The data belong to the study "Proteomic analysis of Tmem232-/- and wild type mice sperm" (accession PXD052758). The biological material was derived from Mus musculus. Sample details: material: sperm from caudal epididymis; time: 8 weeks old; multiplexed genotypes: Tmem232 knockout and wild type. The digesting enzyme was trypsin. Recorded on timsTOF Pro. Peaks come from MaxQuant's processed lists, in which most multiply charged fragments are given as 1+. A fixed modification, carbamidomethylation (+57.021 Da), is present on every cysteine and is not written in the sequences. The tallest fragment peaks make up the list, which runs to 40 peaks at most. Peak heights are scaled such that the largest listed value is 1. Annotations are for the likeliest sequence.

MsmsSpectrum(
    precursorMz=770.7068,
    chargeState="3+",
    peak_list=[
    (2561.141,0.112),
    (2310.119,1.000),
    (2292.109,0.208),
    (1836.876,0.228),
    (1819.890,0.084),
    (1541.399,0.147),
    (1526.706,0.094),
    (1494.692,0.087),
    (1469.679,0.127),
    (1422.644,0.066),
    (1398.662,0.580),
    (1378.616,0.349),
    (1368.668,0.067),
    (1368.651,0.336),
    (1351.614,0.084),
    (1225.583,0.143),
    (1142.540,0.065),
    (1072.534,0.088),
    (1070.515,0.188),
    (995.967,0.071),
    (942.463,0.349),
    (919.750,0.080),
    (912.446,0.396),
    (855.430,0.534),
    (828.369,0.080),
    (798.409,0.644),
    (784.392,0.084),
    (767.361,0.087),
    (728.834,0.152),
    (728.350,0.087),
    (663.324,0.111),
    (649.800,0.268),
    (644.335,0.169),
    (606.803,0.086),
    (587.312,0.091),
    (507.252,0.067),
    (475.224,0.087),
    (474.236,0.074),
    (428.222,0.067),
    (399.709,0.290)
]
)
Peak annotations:
m/z 428.222: y4
m/z 798.409: y7 +LQE
m/z 399.709: y7++
m/z 855.430: y8 +G
m/z 1070.515: b10
m/z 728.350: b13++ +NDR
m/z 1494.692: b14-H2O
m/z 2310.119: prec
Best hit: SCHSAISLLTNDRGLQESHGK - low
Precursor neutral mass: 2309.099 Da